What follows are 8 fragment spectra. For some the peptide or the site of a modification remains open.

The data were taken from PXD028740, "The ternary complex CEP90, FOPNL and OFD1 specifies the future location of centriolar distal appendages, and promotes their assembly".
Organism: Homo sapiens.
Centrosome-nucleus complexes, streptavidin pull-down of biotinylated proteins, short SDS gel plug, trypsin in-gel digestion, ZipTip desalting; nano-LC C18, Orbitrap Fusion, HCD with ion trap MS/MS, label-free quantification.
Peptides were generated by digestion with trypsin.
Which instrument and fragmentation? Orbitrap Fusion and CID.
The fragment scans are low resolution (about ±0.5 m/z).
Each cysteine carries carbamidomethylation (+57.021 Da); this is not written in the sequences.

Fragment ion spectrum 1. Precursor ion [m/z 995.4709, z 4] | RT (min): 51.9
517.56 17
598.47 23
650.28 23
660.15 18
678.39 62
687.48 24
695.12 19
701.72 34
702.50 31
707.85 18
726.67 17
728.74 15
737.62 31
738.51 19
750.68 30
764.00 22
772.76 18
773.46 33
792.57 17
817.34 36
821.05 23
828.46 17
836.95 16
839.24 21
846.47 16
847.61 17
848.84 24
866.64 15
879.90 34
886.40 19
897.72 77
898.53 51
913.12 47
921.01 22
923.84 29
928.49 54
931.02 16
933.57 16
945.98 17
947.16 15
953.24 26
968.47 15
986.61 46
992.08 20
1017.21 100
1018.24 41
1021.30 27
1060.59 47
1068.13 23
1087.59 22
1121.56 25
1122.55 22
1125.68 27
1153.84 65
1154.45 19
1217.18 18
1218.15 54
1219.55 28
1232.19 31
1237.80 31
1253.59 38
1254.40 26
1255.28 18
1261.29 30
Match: VVAPVESHVPESNQAQGESPAANEGTTVQHPEAPQ[Deamidated]EEK [tentative, 60%]; VVAPVESHVPESNQAQGESPAAN[Deamidated]EGTTVQHPEAPQEEK [speculative, 10%]
Peak labels (top candidate):
517.56 17 unknown
598.47 23 unknown
650.28 23 unknown
660.15 18 unknown
678.39 62 unknown
687.48 24 unknown
695.12 19 unknown
701.72 34 unknown
702.50 31 unknown
707.85 18 y20^3+
726.67 17 unknown
728.74 15 unknown
737.62 31 b14^2+
738.51 19 unknown
750.68 30 unknown
764.00 22 unknown
772.76 18 unknown
773.46 33 unknown
792.57 17 unknown
817.34 36 unknown
821.05 23 unknown
828.46 17 unknown
836.95 16 b16^2+
839.24 21 unknown
846.47 16 unknown
847.61 17 unknown
848.84 24 unknown
866.64 15 unknown
879.90 34 unknown
886.40 19 unknown
897.72 77 unknown
898.53 51 unknown
913.12 47 unknown
921.01 22 unknown
923.84 29 unknown
928.49 54 y8
931.02 16 unknown
933.57 16 y17^2+
945.98 17 y27^3+
947.16 15 unknown
953.24 26 unknown
968.47 15 unknown
986.61 46 unknown
992.08 20 unknown
1017.21 100 unknown
1018.24 41 unknown
1021.30 27 unknown
1060.59 47 unknown
1068.13 23 unknown
1087.59 22 unknown
1121.56 25 unknown
1122.55 22 unknown
1125.68 27 y21^2+
1153.84 65 y22^2+
1154.45 19 unknown
1217.18 18 unknown
1218.15 54 y23^2+
1219.55 28 unknown
1232.19 31 unknown
1237.80 31 unknown
1253.59 38 y24^2+
1254.40 26 unknown
1255.28 18 unknown
1261.29 30 y36^3+

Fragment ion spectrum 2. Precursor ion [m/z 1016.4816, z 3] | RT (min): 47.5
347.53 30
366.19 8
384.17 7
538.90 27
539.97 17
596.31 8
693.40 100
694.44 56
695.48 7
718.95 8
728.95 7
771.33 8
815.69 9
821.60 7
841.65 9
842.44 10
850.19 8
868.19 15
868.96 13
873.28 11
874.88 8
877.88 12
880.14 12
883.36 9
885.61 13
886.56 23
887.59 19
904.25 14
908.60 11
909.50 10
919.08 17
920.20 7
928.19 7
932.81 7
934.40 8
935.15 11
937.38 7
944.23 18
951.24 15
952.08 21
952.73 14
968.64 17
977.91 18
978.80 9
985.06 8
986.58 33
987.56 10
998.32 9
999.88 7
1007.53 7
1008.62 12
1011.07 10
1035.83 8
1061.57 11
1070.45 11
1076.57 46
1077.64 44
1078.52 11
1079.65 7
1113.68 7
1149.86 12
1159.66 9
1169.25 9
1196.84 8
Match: SVLASSADADHSPSSQGSSEAPASQPPPQVR [good, 90%]
Specificity: one end was not made by the enzyme
Peak labels:
347.53 30 unknown
366.19 8 unknown
384.17 7 y3-H2O
538.90 27 y10^2+
539.97 17 unknown
596.31 8 y5
693.40 100 y6
694.44 56 y6 M+1
695.48 7 unknown
718.95 8 unknown
728.95 7 unknown
771.33 8 b16^2+
815.69 9 unknown
821.60 7 y7
841.65 9 unknown
842.44 10 unknown
850.19 8 unknown
868.19 15 unknown
868.96 13 unknown
873.28 11 unknown
874.88 8 unknown
877.88 12 unknown
880.14 12 unknown
883.36 9 unknown
885.61 13 unknown
886.56 23 b19^2+
887.59 19 unknown
904.25 14 unknown
908.60 11 y8
909.50 10 unknown
919.08 17 unknown
920.20 7 unknown
928.19 7 unknown
932.81 7 unknown
934.40 8 unknown
935.15 11 unknown
937.38 7 unknown
944.23 18 unknown
951.24 15 b20^2+
952.08 21 unknown
952.73 14 unknown
968.64 17 unknown
977.91 18 unknown
978.80 9 unknown
985.06 8 unknown
986.58 33 b21^2+
987.56 10 unknown
998.32 9 unknown
999.88 7 unknown
1007.53 7 unknown
1008.62 12 unknown
1011.07 10 unknown
1035.83 8 unknown
1061.57 11 b23-H2O^2+
1070.45 11 b23^2+
1076.57 46 y10
1077.64 44 unknown
1078.52 11 unknown
1079.65 7 unknown
1113.68 7 unknown
1149.86 12 unknown
1159.66 9 unknown
1169.25 9 b25-H2O^2+
1196.84 8 unknown

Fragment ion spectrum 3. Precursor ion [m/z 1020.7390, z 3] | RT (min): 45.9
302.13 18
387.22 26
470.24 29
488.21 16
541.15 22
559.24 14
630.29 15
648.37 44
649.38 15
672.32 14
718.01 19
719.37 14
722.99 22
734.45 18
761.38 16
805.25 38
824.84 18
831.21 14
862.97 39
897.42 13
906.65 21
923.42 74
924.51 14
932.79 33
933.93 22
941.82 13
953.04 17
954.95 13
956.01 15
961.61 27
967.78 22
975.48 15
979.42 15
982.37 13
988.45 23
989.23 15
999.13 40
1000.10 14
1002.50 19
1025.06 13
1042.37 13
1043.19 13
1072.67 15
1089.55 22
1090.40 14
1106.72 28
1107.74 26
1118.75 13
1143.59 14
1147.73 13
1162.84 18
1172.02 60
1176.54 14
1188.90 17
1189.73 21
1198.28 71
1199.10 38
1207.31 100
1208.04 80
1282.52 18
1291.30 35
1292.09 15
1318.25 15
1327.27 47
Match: AEKPMDNSESSEESSDSADSEEAPAAM[Oxidation]TAA [good, 90%]
Specificity: one end was not made by the enzyme
Peak labels:
302.13 18 unknown
387.22 26 unknown
470.24 29 unknown
488.21 16 unknown
541.15 22 unknown
559.24 14 unknown
630.29 15 y7-H2O
648.37 44 y7
649.38 15 y7 M+1
672.32 14 b6
718.01 19 unknown
719.37 14 y8
722.99 22 unknown
734.45 18 unknown
761.38 16 unknown
805.25 38 b15^2+
824.84 18 unknown
831.21 14 unknown
862.97 39 unknown
897.42 13 unknown
906.65 21 unknown
923.42 74 unknown
924.51 14 unknown
932.79 33 unknown
933.93 22 unknown
941.82 13 b18^2+
953.04 17 unknown
954.95 13 unknown
956.01 15 unknown
961.61 27 unknown
967.78 22 unknown
975.48 15 unknown
979.42 15 unknown
982.37 13 unknown
988.45 23 unknown
989.23 15 unknown
999.13 40 b19^2+
1000.10 14 unknown
1002.50 19 b9
1025.06 13 unknown
1042.37 13 b20^2+
1043.19 13 unknown
1072.67 15 unknown
1089.55 22 b10
1090.40 14 b10 M+1
1106.72 28 unknown
1107.74 26 unknown
1118.75 13 unknown
1143.59 14 unknown
1147.73 13 unknown
1162.84 18 unknown
1172.02 60 unknown
1176.54 14 b11
1188.90 17 unknown
1189.73 21 unknown
1198.28 71 unknown
1199.10 38 unknown
1207.31 100 b23^2+
1208.04 80 unknown
1282.52 18 unknown
1291.30 35 b25^2+
1292.09 15 unknown
1318.25 15 unknown
1327.27 47 unknown

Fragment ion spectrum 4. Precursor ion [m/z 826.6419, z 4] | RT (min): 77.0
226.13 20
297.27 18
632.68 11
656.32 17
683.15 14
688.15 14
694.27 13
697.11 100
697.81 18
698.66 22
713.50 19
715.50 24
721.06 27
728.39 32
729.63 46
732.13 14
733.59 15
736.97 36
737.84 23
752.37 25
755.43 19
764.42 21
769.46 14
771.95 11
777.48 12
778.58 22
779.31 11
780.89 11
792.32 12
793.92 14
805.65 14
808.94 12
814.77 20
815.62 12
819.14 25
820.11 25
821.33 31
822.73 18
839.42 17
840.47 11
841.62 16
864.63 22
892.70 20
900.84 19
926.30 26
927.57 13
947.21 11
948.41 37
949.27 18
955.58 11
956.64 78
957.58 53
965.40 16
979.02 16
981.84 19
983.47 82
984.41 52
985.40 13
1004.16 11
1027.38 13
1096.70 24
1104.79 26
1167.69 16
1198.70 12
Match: VM[Oxidation]SNLVEHN[Deamidated]GVLESEAGQPQALGSSGTCSSLK [tentative, 45%]; VM[Oxidation]SN[Deamidated]LVEHNGVLESEAGQPQALGSSGTCSSLK [speculative, 20%]
Peak labels (top candidate):
226.13 20 unknown
297.27 18 unknown
632.68 11 unknown
656.32 17 unknown
683.15 14 unknown
688.15 14 unknown
694.27 13 unknown
697.11 100 y14^2+
697.81 18 unknown
698.66 22 unknown
713.50 19 unknown
715.50 24 unknown
721.06 27 unknown
728.39 32 unknown
729.63 46 unknown
732.13 14 unknown
733.59 15 unknown
736.97 36 unknown
737.84 23 unknown
752.37 25 y7
755.43 19 unknown
764.42 21 unknown
769.46 14 unknown
771.95 11 unknown
777.48 12 unknown
778.58 22 unknown
779.31 11 unknown
780.89 11 unknown
792.32 12 unknown
793.92 14 unknown
805.65 14 unknown
808.94 12 unknown
814.77 20 unknown
815.62 12 unknown
819.14 25 unknown
820.11 25 unknown
821.33 31 unknown
822.73 18 unknown
839.42 17 y8
840.47 11 y8 M+1
841.62 16 unknown
864.63 22 unknown
892.70 20 b17^2+
900.84 19 unknown
926.30 26 y9 or b8
927.57 13 unknown
947.21 11 unknown
948.41 37 unknown
949.27 18 unknown
955.58 11 unknown
956.64 78 b18^2+
957.58 53 unknown
965.40 16 y10-H2O
979.02 16 unknown
981.84 19 unknown
983.47 82 y10
984.41 52 y10 M+1
985.40 13 unknown
1004.16 11 unknown
1027.38 13 unknown
1096.70 24 y11
1104.79 26 b21^2+
1167.69 16 y12
1198.70 12 unknown

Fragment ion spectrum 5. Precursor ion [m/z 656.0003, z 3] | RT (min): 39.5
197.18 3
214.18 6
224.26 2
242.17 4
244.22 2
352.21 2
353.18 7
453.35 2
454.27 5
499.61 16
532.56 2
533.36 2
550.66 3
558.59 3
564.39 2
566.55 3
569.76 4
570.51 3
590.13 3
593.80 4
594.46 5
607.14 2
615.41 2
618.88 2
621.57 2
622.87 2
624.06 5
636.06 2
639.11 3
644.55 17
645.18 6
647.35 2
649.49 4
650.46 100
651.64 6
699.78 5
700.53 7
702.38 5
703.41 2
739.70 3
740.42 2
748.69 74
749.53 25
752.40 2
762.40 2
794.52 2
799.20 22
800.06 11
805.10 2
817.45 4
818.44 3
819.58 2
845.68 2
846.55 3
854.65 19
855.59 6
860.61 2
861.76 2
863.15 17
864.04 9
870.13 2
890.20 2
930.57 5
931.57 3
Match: QIQTPPDAGKLN[Deamidated]SENQPK [fair, 75%]; QIQTPPDAGKLNSEN[Deamidated]QPK [speculative, 15%]; QIQTPPDAGKLNSENQ[Deamidated]PK [speculative, 5%]
Peak labels (top candidate):
197.18 3 unknown
214.18 6 a2
224.26 2 unknown
242.17 4 b2
244.22 2 unknown
352.21 2 unknown
353.18 7 unknown
453.35 2 b4-H2O
454.27 5 b4-NH3
499.61 16 y14^3+
532.56 2 unknown
533.36 2 unknown
550.66 3 unknown
558.59 3 y10^2+
564.39 2 unknown
566.55 3 unknown
569.76 4 unknown
570.51 3 unknown
590.13 3 unknown
593.80 4 unknown
594.46 5 unknown
607.14 2 unknown
615.41 2 unknown
618.88 2 unknown
621.57 2 unknown
622.87 2 unknown
624.06 5 unknown
636.06 2 unknown
639.11 3 unknown
644.55 17 unknown
645.18 6 unknown
647.35 2 unknown
649.49 4 unknown
650.46 100 parent-H2O^3+
651.64 6 unknown
699.78 5 unknown
700.53 7 unknown
702.38 5 y6
703.41 2 y6 M+1
739.70 3 unknown
740.42 2 unknown
748.69 74 y14^2+
749.53 25 unknown
752.40 2 unknown
762.40 2 b7-H2O
794.52 2 unknown
799.20 22 y15^2+
800.06 11 unknown
805.10 2 unknown
817.45 4 y7
818.44 3 unknown
819.58 2 unknown
845.68 2 unknown
846.55 3 unknown
854.65 19 unknown
855.59 6 unknown
860.61 2 unknown
861.76 2 unknown
863.15 17 y16^2+
864.04 9 unknown
870.13 2 unknown
890.20 2 unknown
930.57 5 y8
931.57 3 y8 M+1

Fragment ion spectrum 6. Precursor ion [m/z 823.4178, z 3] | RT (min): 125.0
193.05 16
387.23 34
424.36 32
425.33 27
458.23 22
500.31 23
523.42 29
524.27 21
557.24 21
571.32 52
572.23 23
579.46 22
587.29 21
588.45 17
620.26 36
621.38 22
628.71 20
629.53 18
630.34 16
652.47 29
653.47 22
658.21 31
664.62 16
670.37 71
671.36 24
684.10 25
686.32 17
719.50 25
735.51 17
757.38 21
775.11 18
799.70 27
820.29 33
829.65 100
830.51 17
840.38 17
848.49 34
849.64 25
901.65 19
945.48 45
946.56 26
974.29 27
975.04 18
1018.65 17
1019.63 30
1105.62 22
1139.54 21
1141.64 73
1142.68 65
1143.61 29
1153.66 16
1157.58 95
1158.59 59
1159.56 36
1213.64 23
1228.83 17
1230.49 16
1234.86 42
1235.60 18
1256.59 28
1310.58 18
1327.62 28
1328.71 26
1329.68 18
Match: LSDALAVEDDQVAPVPLNVVETSS [firm, 99%]
Specificity: one end was not made by the enzyme
Peak labels:
193.05 16 y2
387.23 34 b4
424.36 32 unknown
425.33 27 unknown
458.23 22 unknown
500.31 23 b5
523.42 29 unknown
524.27 21 unknown
557.24 21 unknown
571.32 52 b6
572.23 23 b6 M+1
579.46 22 b11^2+
587.29 21 unknown
588.45 17 unknown
620.26 36 unknown
621.38 22 unknown
628.71 20 b12^2+
629.53 18 unknown
630.34 16 unknown
652.47 29 b7-H2O
653.47 22 unknown
658.21 31 unknown
664.62 16 b13^2+
670.37 71 b7
671.36 24 b7 M+1
684.10 25 unknown
686.32 17 unknown
719.50 25 unknown
735.51 17 y7
757.38 21 unknown
775.11 18 unknown
799.70 27 unknown
820.29 33 unknown
829.65 100 unknown
830.51 17 unknown
840.38 17 unknown
848.49 34 y8
849.64 25 unknown
901.65 19 unknown
945.48 45 y9
946.56 26 y9 M+1
974.29 27 b19^2+
975.04 18 unknown
1018.65 17 unknown
1019.63 30 unknown
1105.62 22 unknown
1139.54 21 b11-H2O
1141.64 73 y11
1142.68 65 y11 M+1
1143.61 29 unknown
1153.66 16 unknown
1157.58 95 b11
1158.59 59 b11 M+1
1159.56 36 unknown
1213.64 23 unknown
1228.83 17 unknown
1230.49 16 unknown
1234.86 42 unknown
1235.60 18 unknown
1256.59 28 b12
1310.58 18 unknown
1327.62 28 b13
1328.71 26 b13 M+1
1329.68 18 unknown

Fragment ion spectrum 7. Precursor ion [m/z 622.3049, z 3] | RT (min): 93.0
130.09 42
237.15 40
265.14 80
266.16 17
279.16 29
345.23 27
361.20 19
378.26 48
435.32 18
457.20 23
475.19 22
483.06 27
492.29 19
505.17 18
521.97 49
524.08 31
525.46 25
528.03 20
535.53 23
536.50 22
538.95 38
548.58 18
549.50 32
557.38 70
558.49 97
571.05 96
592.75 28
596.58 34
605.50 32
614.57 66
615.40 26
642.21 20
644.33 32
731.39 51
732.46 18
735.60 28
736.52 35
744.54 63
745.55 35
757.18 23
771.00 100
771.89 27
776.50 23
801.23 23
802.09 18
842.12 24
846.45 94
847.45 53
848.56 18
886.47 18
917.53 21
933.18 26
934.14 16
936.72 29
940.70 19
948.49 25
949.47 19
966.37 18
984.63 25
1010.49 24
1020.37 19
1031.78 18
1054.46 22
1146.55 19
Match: TYIPLMDNADSSPVVDK [firm, 99%]
Specificity: one end was not made by the enzyme
Peak labels:
130.09 42 y1-NH3
237.15 40 a2
265.14 80 b2
266.16 17 unknown
279.16 29 y5^2+
345.23 27 unknown
361.20 19 y3
378.26 48 b3
435.32 18 unknown
457.20 23 b4-H2O
475.19 22 b4
483.06 27 unknown
492.29 19 unknown
505.17 18 unknown
521.97 49 unknown
524.08 31 unknown
525.46 25 unknown
528.03 20 unknown
535.53 23 unknown
536.50 22 unknown
538.95 38 unknown
548.58 18 unknown
549.50 32 unknown
557.38 70 y5
558.49 97 unknown
571.05 96 unknown
592.75 28 unknown
596.58 34 unknown
605.50 32 unknown
614.57 66 unknown
615.40 26 unknown
642.21 20 unknown
644.33 32 y6
731.39 51 y7
732.46 18 y7 M+1
735.60 28 unknown
736.52 35 unknown
744.54 63 y14^2+
745.55 35 unknown
757.18 23 unknown
771.00 100 unknown
771.89 27 unknown
776.50 23 unknown
801.23 23 y15^2+
802.09 18 unknown
842.12 24 unknown
846.45 94 y8
847.45 53 y8 M+1
848.56 18 unknown
886.47 18 unknown
917.53 21 y9
933.18 26 unknown
934.14 16 unknown
936.72 29 unknown
940.70 19 unknown
948.49 25 b8
949.47 19 b8 M+1
966.37 18 unknown
984.63 25 unknown
1010.49 24 unknown
1020.37 19 unknown
1031.78 18 unknown
1054.46 22 unknown
1146.55 19 y11

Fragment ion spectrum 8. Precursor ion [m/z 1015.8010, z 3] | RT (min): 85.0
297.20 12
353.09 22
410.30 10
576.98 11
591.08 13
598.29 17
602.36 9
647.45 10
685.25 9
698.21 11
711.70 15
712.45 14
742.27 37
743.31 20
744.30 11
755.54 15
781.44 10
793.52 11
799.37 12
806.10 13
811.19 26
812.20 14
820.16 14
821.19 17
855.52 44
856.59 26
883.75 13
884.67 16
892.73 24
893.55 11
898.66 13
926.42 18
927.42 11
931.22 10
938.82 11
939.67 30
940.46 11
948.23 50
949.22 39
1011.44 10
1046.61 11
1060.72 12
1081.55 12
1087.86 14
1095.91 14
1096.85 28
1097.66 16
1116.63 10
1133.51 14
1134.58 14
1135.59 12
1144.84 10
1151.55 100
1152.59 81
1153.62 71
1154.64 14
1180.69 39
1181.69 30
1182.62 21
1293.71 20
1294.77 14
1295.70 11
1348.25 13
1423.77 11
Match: VMSNLVEHNGVLESEAGQPQALGSSGTCSS [good, 90%]
Specificity: one end was not made by the enzyme
Peak labels:
297.20 12 unknown
353.09 22 y3
410.30 10 unknown
576.98 11 unknown
591.08 13 b11^2+
598.29 17 y6
602.36 9 unknown
647.45 10 b12^2+
685.25 9 y7
698.21 11 unknown
711.70 15 unknown
712.45 14 unknown
742.27 37 y8
743.31 20 y8 M+1
744.30 11 unknown
755.54 15 b14^2+
781.44 10 unknown
793.52 11 unknown
799.37 12 unknown
806.10 13 unknown
811.19 26 unknown
812.20 14 unknown
820.16 14 b15^2+
821.19 17 unknown
855.52 44 b16^2+ or y9
856.59 26 unknown
883.75 13 unknown
884.67 16 unknown
892.73 24 unknown
893.55 11 unknown
898.66 13 unknown
926.42 18 y10
927.42 11 y10 M+1
931.22 10 unknown
938.82 11 unknown
939.67 30 unknown
940.46 11 unknown
948.23 50 b18^2+
949.22 39 unknown
1011.44 10 unknown
1046.61 11 unknown
1060.72 12 b20^2+
1081.55 12 b10
1087.86 14 unknown
1095.91 14 unknown
1096.85 28 unknown
1097.66 16 unknown
1116.63 10 unknown
1133.51 14 y12-H2O
1134.58 14 unknown
1135.59 12 unknown
1144.84 10 unknown
1151.55 100 y12
1152.59 81 unknown
1153.62 71 unknown
1154.64 14 unknown
1180.69 39 b11
1181.69 30 b11 M+1
1182.62 21 unknown
1293.71 20 b12
1294.77 14 b12 M+1
1295.70 11 unknown
1348.25 13 unknown
1423.77 11 unknown